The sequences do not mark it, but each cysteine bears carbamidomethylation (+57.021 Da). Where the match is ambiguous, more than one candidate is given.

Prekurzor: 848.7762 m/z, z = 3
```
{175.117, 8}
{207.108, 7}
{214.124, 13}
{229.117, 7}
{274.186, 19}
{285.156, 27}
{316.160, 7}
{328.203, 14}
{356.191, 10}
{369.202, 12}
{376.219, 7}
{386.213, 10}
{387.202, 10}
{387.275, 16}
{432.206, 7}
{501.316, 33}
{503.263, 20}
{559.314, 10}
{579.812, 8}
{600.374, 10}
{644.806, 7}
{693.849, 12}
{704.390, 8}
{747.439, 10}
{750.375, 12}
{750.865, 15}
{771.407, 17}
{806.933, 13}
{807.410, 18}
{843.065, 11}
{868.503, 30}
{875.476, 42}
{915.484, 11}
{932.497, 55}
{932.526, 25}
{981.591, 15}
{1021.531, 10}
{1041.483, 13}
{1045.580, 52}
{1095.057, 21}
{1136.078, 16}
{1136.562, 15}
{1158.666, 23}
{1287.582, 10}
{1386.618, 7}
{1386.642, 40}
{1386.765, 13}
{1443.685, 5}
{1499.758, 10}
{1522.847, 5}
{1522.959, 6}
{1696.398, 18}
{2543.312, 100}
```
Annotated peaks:
175.117,y1
214.124,b3
229.117,int(VE)
274.186,y2
285.156,b4
328.203,a5
356.191,b5
387.275,y3
501.316,y4
503.263,b6
600.374,y5
868.503,y8-CH4SO
875.476,y7
915.484,y8-NH3
932.497,y8
981.591,y9-CH4SO
1021.531,y19(2+)
1041.483,b12-H2O
1045.580,y9
1095.057,y20(2+)
1158.666,y10
1287.582,b14
1386.642,b15
1386.765,y12
1499.758,b16
Interpretation: AAAAAFGDDPATVEVLIGQM[Oxidation]VNLVR
Confidence in the match: 99%
Modifications: oxidation on M20 | Elemental formula: C111H182N30O36S | Theoretical neutral mass: 2543.3054 Da | Bond coverage: 15 of 24 | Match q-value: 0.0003 | Order not shown by the fragments: G7-V13, Q19-M20

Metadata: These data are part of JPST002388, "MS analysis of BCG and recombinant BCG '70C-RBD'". Sample details: organism: Mycobacterium bovis BCG; medium: Sauton medium; extract: SDS-PAGE gel band, in-gel trypsin digest. Enzymatic digestion was performed using trypsin. Source instrument: TripleTOF 5600.